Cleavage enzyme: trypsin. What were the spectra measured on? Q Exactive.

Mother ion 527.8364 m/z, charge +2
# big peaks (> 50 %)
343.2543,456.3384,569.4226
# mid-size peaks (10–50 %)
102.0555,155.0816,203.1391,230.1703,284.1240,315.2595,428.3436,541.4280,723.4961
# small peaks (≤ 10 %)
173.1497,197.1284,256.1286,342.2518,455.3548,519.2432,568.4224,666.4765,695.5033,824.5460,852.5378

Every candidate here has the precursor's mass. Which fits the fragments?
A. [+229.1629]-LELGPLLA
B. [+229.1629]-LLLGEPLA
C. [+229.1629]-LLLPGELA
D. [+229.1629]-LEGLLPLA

It's C: [+229.1629]-LLLPGELA. b and y ion matches: 3 for A, 5 for B, 7 for C and 3 for D.

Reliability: 0.99
Annotation:
  203.1391 y2 +LA
  343.2543 b1 +[+229.1629]-L
  456.3384 b2 +L
  569.4226 b3 +L
  666.4765 b4 +P
  723.4961 b5 +G
  852.5378 b6 +E
  315.2595 a1
  428.3436 a2
  541.4280 a3
  695.5033 a5
  824.5460 a6
  155.0816 PG internal
  284.1240 PGE internal
  102.0555 imm. E
  230.1703 whole tag